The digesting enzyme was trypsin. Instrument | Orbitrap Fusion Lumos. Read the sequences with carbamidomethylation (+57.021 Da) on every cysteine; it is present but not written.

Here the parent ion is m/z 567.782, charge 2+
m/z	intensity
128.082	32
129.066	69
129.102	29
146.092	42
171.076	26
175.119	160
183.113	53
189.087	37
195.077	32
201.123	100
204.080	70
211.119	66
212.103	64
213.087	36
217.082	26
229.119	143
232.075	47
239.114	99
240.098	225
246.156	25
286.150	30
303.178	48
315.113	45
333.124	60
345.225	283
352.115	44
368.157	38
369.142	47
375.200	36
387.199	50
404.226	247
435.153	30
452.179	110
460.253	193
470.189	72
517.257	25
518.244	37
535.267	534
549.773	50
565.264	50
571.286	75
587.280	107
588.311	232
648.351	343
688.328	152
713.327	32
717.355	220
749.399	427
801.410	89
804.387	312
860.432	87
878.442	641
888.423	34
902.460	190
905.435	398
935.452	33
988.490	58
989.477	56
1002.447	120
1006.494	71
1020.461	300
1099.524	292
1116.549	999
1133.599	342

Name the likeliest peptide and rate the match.
QQETLMTQR, very high

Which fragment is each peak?
  175.12 y1
  303.18 y2
  404.23 y3
  535.27 y4
  648.35 y5
  749.40 y6
  375.20 y6^2
  878.44 y7
  1006.49 y8
  286.15 y2-NH3
  387.20 y3-NH3
  517.26 y4-H2O
  518.24 y4-NH3
  860.43 y7-H2O
  988.49 y8-H2O
  989.48 y8-NH3
  239.11 b2-H2O
  240.10 b2-NH3
  368.16 b3-H2O
  369.14 b3-NH3
  470.19 b4-NH3
  713.33 b6-H2O

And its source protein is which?
Uncharacterized protein (g.31530, A0A1B6GWY4, Cuerna arida), residues 240 to 248.

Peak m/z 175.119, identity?
What appears at m/z 175.119 is y1, namely the last residue (R), charge 1+.

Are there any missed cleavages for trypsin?
None present.

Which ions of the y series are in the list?
y1, y2, y3, y4, y5, y6, y7 and y8.